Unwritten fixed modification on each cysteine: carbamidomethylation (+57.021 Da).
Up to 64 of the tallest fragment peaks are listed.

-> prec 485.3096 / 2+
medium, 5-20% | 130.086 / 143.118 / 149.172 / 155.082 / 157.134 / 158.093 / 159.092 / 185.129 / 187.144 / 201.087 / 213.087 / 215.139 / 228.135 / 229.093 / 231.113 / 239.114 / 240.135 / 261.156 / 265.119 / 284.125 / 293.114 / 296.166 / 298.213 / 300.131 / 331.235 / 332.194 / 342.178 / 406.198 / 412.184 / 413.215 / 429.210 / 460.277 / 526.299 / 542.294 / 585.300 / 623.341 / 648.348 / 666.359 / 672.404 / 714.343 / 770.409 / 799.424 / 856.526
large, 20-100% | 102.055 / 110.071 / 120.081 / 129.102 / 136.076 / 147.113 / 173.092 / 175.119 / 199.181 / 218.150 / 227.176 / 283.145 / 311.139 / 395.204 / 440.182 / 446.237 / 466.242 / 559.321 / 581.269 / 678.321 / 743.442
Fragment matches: y1 (147.113); y2 (218.150); y3 (332.194); y4 (446.237); y5 (559.321); y6 (672.404); y7 (743.442); y8 (856.526); b2 (227.176); b3 (298.213); y1-H2O (129.102); y1-NH3 (130.086); y4-NH3 (429.210); y5-NH3 (542.294); a2 (199.181); int. NNA (300.131); int. INN (342.178); int. INNA (413.215)
Best hit: ILAIINNAK
Probability: 0.99
PTMs: none
Elemental formula: C44H80N12O12
Monoisotopic mass: 968.6019 Da
Precursor error: +2.9 ppm
Share of listed intensity explained: 34%
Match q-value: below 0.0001

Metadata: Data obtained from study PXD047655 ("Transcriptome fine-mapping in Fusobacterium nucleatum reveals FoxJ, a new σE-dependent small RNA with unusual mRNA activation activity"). Sample origin: Fusobacterium nucleatum subsp. nucleatum ATCC 23726. Sample details: strain: ATCC 23726; material: cells; genome: NZ_CP028109.1. Protease used: trypsin. The instrument in this experiment was Orbitrap Fusion; ions were fragmented by HCD.